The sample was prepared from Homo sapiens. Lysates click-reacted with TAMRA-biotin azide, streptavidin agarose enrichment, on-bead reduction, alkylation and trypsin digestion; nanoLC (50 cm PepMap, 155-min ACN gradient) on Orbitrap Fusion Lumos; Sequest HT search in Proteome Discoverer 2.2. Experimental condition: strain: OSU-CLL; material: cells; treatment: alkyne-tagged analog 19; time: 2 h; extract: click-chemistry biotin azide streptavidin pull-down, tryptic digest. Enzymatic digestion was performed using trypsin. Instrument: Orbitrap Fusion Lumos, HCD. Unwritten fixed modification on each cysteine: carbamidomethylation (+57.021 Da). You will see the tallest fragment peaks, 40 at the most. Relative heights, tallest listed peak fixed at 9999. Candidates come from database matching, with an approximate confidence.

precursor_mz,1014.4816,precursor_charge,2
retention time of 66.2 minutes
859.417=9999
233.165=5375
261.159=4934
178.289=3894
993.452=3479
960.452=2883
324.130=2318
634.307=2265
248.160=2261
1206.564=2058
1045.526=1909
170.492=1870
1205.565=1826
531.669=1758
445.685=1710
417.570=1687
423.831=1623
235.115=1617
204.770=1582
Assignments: y2 +TK = 248.16; y5 +EEQ = 634.31; y7 +PQ = 859.42; y8 +T = 960.45; y11 +SAS = 1205.57; b2 +LF = 261.16; a2 = 233.17; y11 iso1 = 1206.56
Possible sequences:
#1 LFFPSSSGSASTPQEEQTK (confidence 0.90)
Modifications: none
Chemical formula: C88H134N22O33
Mass error: +0.1 ppm
Intensity explained: 57%
Backbone bonds with an ion: 6 of 18
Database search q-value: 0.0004
Precursor neutral mass: 2026.949 Da